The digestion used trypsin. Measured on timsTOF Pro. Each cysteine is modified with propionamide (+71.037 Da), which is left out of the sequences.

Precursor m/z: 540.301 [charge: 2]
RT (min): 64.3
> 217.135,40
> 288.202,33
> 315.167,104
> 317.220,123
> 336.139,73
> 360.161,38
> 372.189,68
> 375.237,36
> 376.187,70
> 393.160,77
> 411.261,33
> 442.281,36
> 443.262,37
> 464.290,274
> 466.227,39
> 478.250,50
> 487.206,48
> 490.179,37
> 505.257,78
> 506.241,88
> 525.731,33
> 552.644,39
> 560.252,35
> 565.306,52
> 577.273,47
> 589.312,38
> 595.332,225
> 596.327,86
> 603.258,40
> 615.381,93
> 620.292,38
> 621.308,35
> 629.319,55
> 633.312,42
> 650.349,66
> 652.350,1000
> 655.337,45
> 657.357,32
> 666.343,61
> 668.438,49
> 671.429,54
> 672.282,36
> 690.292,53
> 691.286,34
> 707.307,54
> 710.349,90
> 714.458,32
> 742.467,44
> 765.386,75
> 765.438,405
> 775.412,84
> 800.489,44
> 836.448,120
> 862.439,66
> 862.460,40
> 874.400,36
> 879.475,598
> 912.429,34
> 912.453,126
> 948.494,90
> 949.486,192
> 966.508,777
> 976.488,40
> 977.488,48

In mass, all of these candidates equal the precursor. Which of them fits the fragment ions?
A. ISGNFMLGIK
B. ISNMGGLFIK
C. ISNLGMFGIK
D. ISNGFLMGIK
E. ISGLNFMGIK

It's C: ISNLGMFGIK. Matched ions (b and y): 4 for A, 5 for B, 8 for C, 6 for D and 4 for E.

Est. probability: 99%
Fragment ions: 317.220 y3 | 464.290 y4 | 595.332 y5 | 652.350 y6 | 765.438 y7 | 879.475 y8 | 966.508 y9 | 315.167 b3 | 862.439 y8-NH3 | 948.494 y9-H2O | 949.486 y9-NH3 | 336.139 internal-GMF | 372.189 internal-SNLG | 393.160 internal-GMFG